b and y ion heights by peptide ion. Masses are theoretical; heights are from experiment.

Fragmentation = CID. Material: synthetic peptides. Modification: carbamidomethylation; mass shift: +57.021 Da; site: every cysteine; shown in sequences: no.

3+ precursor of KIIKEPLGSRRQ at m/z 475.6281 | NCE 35
242.186 (3.0) [b2]
355.270 (3.0) [b3]
407.238 (42.0) [y7++]
411.776 (1.0) [b7++]
459.279 (2.0) [y3]
535.807 (36.0) [y9++]
561.853 (1.0) [b10++]
592.349 (98.0) [y10++]
612.408 (3.0) [b5]
639.904 (14.0) [b11++]
648.891 (100.0) [y11++]

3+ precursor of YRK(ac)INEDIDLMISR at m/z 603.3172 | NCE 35
175.119 (5.0) [y1]
188.121 (2.0) [y3++]
245.642 (1.0) [b3++]
262.151 (14.0) [y2]
302.184 (4.0) [b4++]
310.183 (6.0) [y5++]
320.172 (2.0) [b2]
359.206 (14.0) [b5++]
367.697 (7.0) [y6++]
375.235 (58.0) [y3]
424.239 (18.0) [y7++]
481.241 (43.0) [b7++]
481.752 (16.0) [y8++]
490.277 (22.0) [b3]
506.276 (84.0) [y4]
537.783 (79.0) [b8++]
546.274 (32.0) [y9++]
595.296 (77.0) [b9++]
619.360 (43.0) [y5]
651.838 (53.0) [b10++]
659.837 (7.0) [y11++]
717.404 (53.0) [b5]
734.387 (100.0) [y6]
744.890 (10.0) [y12++]
773.900 (23.0) [b12++]
817.416 (28.0) [b13++]
822.941 (3.0) [y13++]
846.447 (9.0) [b6]
847.471 (29.0) [y7]
961.474 (23.0) [b7]
962.498 (26.0) [y8]
1074.558 (7.0) [b8]
1091.540 (3.0) [y9]
1189.585 (5.0) [b9]
1205.583 (2.0) [y10]
1302.669 (2.0) [b10]

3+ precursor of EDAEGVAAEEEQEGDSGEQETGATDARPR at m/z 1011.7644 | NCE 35
422.225 (2.0) [y8++]
445.157 (1.0) [b4]
472.749 (2.0) [y9++]
499.310 (6.0) [y4]
537.270 (3.0) [y10++]
601.246 (6.0) [b6]
672.284 (3.0) [b7]
715.385 (1.0) [y6]
737.848 (5.0) [y14++]
743.321 (3.0) [b8]
786.422 (2.0) [y7]
795.361 (3.0) [y15++]
843.443 (2.0) [y8]
872.363 (3.0) [b9]
888.393 (7.0) [y17++]
944.491 (4.0) [y9]
952.422 (7.0) [y18++]
1001.406 (1.0) [b10]
1081.465 (18.0) [y20++]
1130.448 (3.0) [b11]
1145.986 (29.0) [y21++]
1181.505 (49.0) [y22++]
1217.023 (100.0) [y23++]
1258.507 (3.0) [b12]
1266.558 (10.0) [y24++]
1295.068 (15.0) [y25++]
1330.635 (2.0) [y12]
1359.590 (7.0) [y26++]
1387.550 (1.0) [b13]
1395.108 (2.0) [y27++]
1474.688 (3.0) [y14]

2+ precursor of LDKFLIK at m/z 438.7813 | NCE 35
147.113 (31.0) [y1]
229.118 (33.8) [b2]
252.644 (2.8) [b4++]
260.197 (19.7) [y2]
260.678 (9.9) [y4++]
324.726 (71.8) [y5++]
357.213 (8.5) [b3]
365.729 (1.4) [b6++]
373.281 (19.7) [y3]
382.239 (45.1) [y6++]
504.282 (12.7) [b4]
520.349 (60.5) [y4]
617.366 (32.4) [b5]
648.444 (100.0) [y5]
730.450 (69.0) [b6]
763.471 (59.1) [y6]

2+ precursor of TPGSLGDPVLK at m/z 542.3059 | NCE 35
199.108 (4.0) [b2]
256.129 (2.0) [b3]
260.197 (6.0) [y2]
343.161 (6.0) [b4]
371.229 (2.0) [y7++]
456.245 (88.0) [b5]
491.782 (61.0) [y10++]
571.345 (4.0) [y5]
628.294 (100.0) [b7]
741.451 (21.0) [y7]
824.415 (7.0) [b9]
828.483 (9.0) [y8]
885.504 (27.0) [y9]
937.499 (6.0) [b10]
982.557 (1.0) [y10]

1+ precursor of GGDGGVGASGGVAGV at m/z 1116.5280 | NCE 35
443.188 (2.8) [b6]
500.210 (8.5) [b7]
546.288 (14.1) [y7]
571.247 (7.0) [b8]
617.325 (5.6) [y8]
658.279 (12.7) [b9]
674.347 (33.8) [y9]
715.301 (7.0) [b10]
772.322 (9.9) [b11]
773.415 (11.3) [y10]
830.437 (8.5) [y11]
871.390 (78.9) [b12]
887.458 (16.9) [y12]
942.428 (100.0) [b13]
999.449 (33.8) [b14]
1002.485 (4.2) [y13]